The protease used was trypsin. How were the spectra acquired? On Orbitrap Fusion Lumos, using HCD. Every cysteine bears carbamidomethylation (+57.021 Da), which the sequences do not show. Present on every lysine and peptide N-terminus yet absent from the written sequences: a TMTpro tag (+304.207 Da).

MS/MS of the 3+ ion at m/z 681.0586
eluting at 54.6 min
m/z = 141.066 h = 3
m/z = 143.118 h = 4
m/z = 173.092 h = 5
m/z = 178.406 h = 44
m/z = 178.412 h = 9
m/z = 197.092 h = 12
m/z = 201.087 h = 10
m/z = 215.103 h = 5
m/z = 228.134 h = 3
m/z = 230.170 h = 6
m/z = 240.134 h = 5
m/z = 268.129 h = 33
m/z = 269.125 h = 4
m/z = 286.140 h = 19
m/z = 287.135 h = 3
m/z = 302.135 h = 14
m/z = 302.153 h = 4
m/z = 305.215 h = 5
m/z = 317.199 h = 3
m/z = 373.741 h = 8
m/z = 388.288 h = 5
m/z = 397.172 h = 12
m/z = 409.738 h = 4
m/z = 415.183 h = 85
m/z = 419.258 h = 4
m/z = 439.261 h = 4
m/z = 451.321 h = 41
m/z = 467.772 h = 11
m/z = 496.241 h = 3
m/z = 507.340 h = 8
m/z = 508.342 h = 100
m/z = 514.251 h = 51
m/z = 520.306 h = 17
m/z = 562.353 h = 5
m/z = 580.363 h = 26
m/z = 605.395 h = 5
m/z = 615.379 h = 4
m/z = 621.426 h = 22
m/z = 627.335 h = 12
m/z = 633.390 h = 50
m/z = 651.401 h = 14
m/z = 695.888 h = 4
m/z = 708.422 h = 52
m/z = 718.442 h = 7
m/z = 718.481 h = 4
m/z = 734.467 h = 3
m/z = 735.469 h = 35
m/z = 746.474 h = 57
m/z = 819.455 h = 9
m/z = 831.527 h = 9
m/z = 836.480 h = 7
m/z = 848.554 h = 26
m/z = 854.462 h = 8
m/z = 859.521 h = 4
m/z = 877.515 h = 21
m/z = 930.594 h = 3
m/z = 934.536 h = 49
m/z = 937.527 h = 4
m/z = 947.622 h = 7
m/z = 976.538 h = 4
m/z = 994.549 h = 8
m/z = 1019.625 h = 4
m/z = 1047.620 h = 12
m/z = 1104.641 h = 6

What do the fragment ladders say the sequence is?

Precursor record: m/z 681.0586 | charge 3+ | neutral mass 2040.154 Da.

y series from the C-terminal end, starting value H2O + H+ (19.018):
y1 451.321: +432.303 = K(+304.21)
y2 580.363: +129.042 = E
y3 651.401: +71.038 = A
y4 708.422: +57.021 = G
y5 836.480: +128.058 = Q
y6 937.527: +101.047 = T
y7 994.549: +57.022 = G
The whole peptide (MH+) lies 1046.61 above the last y ion, matching a gap (residues unknown)

We read the b series from the N-terminus, starting from a proton (1.007):
b1 419.258: +418.251 = N with the terminal +304.21
b2 520.306: +101.048 = T
b3 633.390: +113.084 = L/I
b4 746.474: +113.084 = L/I
b5 877.515: +131.041 = M
b6 934.536: +57.021 = G
b7 1047.620: +113.084 = L/I
b8 1104.641: +57.021 = G

The matching sequence is NTLIMGLGTQGAEK, which has a calculated mass of 2040.153 Da. Telling L from I takes more than these masses.

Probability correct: 0.99
Fragment ions: internal GLG at 228.13, internal GTQ-H2O at 269.13, internal GTQ at 287.14, internal IMG at 302.15, cleaved tag at 305.22, y3-H2O++ at 317.20, y5-H2O++ at 409.74, b1 at 419.26, y1 at 451.32, b2 at 520.31, y2-H2O at 562.35, y2 at 580.36, a3 at 605.40, b3-H2O at 615.38, b3 at 633.39, y3 at 651.40, y11-H2O++ at 695.89, y4 at 708.42, a4 at 718.48, b4 at 746.47, y5-NH3 at 819.46, y5 at 836.48, b5 at 877.52, b6 at 934.54, y6 at 937.53, y7-H2O at 976.54, y7 at 994.55, a7 at 1019.63, b7 at 1047.62, b8 at 1104.64